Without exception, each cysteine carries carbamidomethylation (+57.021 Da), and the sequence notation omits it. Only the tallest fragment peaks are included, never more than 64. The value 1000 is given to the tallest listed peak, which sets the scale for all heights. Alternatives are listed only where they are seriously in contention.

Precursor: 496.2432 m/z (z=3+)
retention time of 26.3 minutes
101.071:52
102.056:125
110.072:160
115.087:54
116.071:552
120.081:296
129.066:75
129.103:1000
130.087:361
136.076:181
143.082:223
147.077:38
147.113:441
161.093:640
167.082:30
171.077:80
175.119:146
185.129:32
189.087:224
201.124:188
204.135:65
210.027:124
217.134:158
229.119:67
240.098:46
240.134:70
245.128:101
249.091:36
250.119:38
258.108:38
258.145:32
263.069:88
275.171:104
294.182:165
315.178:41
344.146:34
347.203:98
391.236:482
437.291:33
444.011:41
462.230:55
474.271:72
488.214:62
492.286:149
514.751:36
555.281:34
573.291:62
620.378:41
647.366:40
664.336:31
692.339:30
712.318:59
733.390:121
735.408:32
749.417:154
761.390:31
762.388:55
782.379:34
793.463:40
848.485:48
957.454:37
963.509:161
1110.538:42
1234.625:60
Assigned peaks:
* 102.056 = imm E
* 120.081 = imm F
* 129.103 = y1-H2O
* 130.087 = y1-NH3
* 147.113 = y1
* 161.093 = a2
* 171.077 = b2-H2O
* 189.087 = b2
* 201.124 = VE-CO internal
* 217.134 = PF-CO internal
* 229.119 = VE internal
* 240.134 = EK-H2O internal
* 245.128 = PF internal
* 249.091 = TM[+15.9949] internal
* 258.108 = b3-H2O
* 258.145 = EK internal
* 263.069 = M[+15.9949]D internal
* 294.182 = y2
* 344.146 = DVE internal
* 391.236 = y3
* 474.271 = y4-H2O
* 492.286 = y4
* 620.378 = y5
* 749.417 = y6
* 848.485 = y7
* 963.509 = y8
* 1110.538 = y9
Match: TSSTM[+15.9949]DVEKTPFK - very strong, 99%
Chemical formula: C63H103N15O24S
Theoretical neutral mass: 1485.7021 Da
Error: +3.8 ppm
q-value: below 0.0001
Observed mass: 1485.708 Da
Stretches of unproven order: T1-S2, S3-T4

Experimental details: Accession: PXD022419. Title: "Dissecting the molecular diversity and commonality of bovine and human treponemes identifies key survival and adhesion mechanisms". The sample: material: cell pellet. The protein sample was treated with trypsin for digestion. Acquisition instrument: Q Exactive.